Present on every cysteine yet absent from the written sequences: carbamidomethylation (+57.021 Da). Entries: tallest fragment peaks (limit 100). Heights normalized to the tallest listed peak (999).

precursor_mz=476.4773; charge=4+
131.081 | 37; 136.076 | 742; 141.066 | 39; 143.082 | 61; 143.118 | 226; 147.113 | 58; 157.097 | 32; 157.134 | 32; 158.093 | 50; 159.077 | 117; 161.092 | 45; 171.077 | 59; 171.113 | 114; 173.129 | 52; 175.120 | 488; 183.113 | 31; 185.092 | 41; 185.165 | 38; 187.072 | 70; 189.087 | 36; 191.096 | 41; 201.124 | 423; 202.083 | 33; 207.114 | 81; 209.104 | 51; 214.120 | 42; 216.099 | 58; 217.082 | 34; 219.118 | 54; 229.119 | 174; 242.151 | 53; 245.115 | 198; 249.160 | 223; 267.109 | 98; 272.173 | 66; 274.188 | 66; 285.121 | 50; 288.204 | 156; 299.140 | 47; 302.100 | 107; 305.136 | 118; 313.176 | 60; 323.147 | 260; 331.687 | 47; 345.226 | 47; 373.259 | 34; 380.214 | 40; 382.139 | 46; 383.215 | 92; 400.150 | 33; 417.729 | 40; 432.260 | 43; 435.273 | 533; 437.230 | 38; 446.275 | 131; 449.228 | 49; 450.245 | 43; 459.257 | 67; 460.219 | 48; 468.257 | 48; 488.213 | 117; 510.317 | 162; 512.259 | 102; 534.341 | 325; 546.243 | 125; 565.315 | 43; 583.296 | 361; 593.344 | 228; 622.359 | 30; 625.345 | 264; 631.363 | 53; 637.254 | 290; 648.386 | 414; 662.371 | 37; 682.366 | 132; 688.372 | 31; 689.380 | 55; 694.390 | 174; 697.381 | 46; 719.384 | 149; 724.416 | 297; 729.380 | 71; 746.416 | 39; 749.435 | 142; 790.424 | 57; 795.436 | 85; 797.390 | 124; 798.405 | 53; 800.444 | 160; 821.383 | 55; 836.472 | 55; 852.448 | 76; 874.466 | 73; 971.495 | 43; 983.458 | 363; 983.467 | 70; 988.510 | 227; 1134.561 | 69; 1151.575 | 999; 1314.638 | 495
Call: HANPCGIAVGEDVAEAHR
How sure: confident, 99%
Mods: only the fixed ones | Elemental formula: C78H123N27O27S | Calculated monoisotopic mass: 1901.8802 Da | Matched intensity: 20% | Backbone bonds with an ion: 11 of 17 | From protein: Bifunctional purine biosynthesis protein PurH (purH, A0ABY3Z526) | Protein positions: 288-305 | Neutral mass: 1901.880 Da
Annotated peaks:
175.120: y1
983.458: y9
583.296: y5
637.254: b6
323.147: b3
682.366: y6
797.390: y7
305.136: b3-H2O
512.259: y4
383.215: y3
821.383: b8
209.104: b2
158.093: y1-NH3
191.096: b2-H2O

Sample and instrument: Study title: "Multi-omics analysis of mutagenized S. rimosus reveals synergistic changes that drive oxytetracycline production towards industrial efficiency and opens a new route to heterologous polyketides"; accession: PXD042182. This one is from Streptomyces rimosus subsp. rimosus. Recorded for this sample: material: cells. Proteins were proteolysed with trypsin. Analysis was carried out on Q Exactive HF. Multiply charged fragments may be listed at their singly charged m/z, since the data were charge-deconvoluted.